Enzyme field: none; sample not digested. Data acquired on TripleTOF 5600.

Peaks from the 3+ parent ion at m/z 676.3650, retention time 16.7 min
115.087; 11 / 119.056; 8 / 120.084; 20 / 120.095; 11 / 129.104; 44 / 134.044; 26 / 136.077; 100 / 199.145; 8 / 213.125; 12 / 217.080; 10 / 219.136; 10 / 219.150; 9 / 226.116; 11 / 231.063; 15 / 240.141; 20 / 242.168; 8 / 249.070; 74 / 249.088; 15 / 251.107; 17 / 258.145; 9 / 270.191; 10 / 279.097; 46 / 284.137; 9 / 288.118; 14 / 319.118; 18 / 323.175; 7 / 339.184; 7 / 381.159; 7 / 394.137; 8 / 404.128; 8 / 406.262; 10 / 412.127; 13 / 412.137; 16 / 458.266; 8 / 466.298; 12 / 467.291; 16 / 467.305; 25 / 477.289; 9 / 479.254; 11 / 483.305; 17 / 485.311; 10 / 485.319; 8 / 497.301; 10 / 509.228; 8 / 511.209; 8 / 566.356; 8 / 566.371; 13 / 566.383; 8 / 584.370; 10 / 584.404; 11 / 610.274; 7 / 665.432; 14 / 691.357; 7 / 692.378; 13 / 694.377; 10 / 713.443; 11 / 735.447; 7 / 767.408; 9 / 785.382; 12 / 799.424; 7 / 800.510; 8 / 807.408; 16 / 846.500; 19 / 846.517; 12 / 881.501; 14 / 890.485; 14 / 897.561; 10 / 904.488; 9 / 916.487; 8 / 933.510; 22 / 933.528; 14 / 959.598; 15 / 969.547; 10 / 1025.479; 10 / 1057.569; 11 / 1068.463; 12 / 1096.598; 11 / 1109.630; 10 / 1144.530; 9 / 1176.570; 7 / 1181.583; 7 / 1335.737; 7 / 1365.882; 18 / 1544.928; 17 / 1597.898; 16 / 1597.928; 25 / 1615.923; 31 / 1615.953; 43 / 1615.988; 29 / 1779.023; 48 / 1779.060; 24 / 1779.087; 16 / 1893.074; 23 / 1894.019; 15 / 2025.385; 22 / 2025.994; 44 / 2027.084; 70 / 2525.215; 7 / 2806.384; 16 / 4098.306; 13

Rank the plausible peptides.
EKKVVVYLQKLDTAYDD (very strong)

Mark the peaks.
134.044 y1
136.077 immonium Y
231.063 y2-H2O
249.070 y2
258.145 b2
288.118 int. DTA
412.137 y3
458.266 int. KLDT
467.291 b4-H2O
485.311 b4
566.371 b5-H2O
584.370 b5
665.432 b6-H2O
846.500 b7
881.501 b15-NH3^2
959.598 b8
1181.583 y10
1544.928 b13
1597.928 b14-H2O
1615.953 b14
1779.023 b15
1894.019 b16
2027.084 p

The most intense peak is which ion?
m/z 136.077 represents immonium Y, namely the immonium ion of tyrosine.

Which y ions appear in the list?
y1, y2, y3 and y10.